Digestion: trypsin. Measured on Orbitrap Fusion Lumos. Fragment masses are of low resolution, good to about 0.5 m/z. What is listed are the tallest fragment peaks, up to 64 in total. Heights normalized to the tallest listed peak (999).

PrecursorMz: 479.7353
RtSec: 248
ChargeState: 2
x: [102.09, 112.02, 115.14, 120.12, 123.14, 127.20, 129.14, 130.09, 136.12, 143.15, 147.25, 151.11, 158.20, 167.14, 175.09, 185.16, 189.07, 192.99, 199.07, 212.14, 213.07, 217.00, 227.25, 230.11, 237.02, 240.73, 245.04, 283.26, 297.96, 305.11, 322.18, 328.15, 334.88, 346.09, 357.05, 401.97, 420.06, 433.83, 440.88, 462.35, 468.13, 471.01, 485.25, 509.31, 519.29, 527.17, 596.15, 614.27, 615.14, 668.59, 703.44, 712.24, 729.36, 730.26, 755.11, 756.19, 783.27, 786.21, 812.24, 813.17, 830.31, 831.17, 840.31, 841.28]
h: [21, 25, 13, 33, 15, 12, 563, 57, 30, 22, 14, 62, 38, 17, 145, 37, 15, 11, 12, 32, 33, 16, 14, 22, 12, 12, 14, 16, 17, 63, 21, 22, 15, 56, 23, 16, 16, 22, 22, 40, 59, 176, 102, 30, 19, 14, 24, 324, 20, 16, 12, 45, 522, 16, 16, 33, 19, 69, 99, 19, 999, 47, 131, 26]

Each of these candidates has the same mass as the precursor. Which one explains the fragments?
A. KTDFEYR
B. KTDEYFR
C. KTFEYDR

KTDEYFR, choice B.

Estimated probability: 99%
Labelled peaks: 120.12 F immonium, 136.12 Y immonium, 175.09 y1, 212.14 b2-H2O, 213.07 b2-NH3, 230.11 b2, 305.11 y2-NH3, 322.18 y2, 328.15 b3-NH3, 468.13 y3-NH3, 471.01 precursor-H2O 2+, 485.25 y3, 614.27 y4, 615.14 y4 M+1, 712.24 y5-NH3, 729.36 y5, 730.26 y5 M+1, 812.24 y6-H2O, 813.17 y6-H2O M+1, 830.31 y6, 831.17 y6 M+1